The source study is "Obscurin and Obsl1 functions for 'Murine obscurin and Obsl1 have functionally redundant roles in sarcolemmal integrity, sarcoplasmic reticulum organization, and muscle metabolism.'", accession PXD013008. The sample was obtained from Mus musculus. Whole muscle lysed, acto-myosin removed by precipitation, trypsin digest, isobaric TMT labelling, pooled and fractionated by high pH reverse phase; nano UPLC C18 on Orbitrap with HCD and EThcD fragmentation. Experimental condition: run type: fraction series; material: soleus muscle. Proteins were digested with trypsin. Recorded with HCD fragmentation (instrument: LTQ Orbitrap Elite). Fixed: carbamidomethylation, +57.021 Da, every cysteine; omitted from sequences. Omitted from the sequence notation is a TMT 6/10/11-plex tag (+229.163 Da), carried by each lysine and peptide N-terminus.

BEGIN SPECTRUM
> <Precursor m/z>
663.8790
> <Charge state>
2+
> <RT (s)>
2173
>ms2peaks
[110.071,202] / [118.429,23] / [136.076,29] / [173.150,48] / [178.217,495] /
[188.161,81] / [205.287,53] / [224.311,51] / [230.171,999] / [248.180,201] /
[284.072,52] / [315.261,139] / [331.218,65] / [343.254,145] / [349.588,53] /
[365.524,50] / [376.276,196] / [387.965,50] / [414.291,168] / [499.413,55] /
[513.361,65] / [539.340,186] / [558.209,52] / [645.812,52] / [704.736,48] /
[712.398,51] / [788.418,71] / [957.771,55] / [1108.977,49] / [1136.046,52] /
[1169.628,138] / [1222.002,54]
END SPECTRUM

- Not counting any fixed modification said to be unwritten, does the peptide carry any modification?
  Modifications to report: none.

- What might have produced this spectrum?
  IAVCDYK - confident

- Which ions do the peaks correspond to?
  m/z 230.17: intact tag
m/z 376.28: y1
m/z 539.34: y2
m/z 414.29: b2
m/z 343.25: b1
m/z 315.26: a1
m/z 788.42: b5
m/z 513.36: b3
m/z 136.08: imm Y

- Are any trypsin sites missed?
  It has none.